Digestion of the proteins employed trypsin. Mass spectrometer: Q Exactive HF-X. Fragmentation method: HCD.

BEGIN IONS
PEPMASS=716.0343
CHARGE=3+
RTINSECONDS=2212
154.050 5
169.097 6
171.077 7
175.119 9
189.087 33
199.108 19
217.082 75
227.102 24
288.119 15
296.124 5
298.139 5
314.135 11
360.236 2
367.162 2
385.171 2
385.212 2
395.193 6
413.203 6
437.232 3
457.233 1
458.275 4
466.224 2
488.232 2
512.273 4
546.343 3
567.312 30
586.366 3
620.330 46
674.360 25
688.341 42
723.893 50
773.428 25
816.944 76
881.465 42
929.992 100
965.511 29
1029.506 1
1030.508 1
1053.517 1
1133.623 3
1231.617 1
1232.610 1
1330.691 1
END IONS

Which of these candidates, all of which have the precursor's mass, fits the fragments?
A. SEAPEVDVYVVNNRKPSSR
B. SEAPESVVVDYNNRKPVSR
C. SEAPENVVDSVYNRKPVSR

Best fit: B

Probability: 99%
Ions assigned:
169.097,AP internal
175.119,y1
189.087,a2
199.108,PE-28 internal
217.082,b2
227.102,PE internal
288.119,b3
296.124,PES-18 internal
298.139,EAP internal
314.135,PES internal
367.162,b4-18
385.171,b4
413.203,PESV internal
458.275,y4
512.273,PESVV internal
567.312,y9(2+)
586.366,y5
620.330,y16(3+)
674.360,y11(2+)
723.893,y12(2+)
773.428,y13(2+)
816.944,y14(2+)
881.465,y15(2+)
929.992,y16(2+)
965.511,y17(2+)
1133.623,y9
1231.617,y10-17
1232.610,y10-17 M+1
1330.691,y11-17